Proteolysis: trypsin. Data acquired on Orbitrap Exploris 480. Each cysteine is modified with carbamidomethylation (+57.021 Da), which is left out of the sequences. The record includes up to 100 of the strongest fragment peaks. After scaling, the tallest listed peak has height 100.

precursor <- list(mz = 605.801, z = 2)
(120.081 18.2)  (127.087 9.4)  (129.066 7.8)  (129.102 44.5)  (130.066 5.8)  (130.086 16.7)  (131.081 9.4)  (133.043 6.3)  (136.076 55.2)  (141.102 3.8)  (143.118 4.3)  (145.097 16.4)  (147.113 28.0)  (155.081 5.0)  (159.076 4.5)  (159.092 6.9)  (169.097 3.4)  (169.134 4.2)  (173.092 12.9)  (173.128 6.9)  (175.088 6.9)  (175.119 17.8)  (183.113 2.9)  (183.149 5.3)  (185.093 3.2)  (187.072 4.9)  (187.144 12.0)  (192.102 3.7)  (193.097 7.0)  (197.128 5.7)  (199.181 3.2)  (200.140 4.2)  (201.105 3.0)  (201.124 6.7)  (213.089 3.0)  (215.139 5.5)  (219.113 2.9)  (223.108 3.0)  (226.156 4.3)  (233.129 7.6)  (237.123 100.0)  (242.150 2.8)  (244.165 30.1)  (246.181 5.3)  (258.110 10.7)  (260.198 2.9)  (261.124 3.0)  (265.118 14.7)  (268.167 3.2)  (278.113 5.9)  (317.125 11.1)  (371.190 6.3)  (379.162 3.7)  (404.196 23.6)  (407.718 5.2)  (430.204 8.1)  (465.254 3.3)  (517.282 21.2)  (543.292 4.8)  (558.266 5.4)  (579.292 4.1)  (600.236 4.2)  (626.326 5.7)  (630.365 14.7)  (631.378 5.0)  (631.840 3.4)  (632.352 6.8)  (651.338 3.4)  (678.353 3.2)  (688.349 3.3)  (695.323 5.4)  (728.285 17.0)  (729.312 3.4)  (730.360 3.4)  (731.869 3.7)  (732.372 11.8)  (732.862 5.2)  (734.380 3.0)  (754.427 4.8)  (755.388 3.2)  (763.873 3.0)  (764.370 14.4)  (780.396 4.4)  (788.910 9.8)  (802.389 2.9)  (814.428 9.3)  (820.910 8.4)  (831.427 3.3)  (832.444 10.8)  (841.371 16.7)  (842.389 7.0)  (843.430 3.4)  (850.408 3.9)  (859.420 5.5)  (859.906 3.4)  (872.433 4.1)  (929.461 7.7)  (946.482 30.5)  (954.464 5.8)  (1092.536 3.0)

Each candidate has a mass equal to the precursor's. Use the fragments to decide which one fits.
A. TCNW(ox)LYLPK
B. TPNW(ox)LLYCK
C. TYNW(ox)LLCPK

The answer is C, TYNW(ox)LLCPK. Tally of matched b and y ions: 2 for A, 1 for B and 9 for C.

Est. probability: 90%
Fragment annotation: 147.113 y1, 244.165 y2, 404.196 y3, 517.282 y4, 630.365 y5, 832.444 y6, 946.482 y7, 265.118 b2, 379.162 b3, 129.102 y1-18, 130.086 y1-17, 226.156 y2-18, 929.461 y7-17, 237.123 a2, 543.292 internal NW(ox)LL, 133.043 Imm-C(cam), 136.076 Imm-Y, 159.092 Imm-W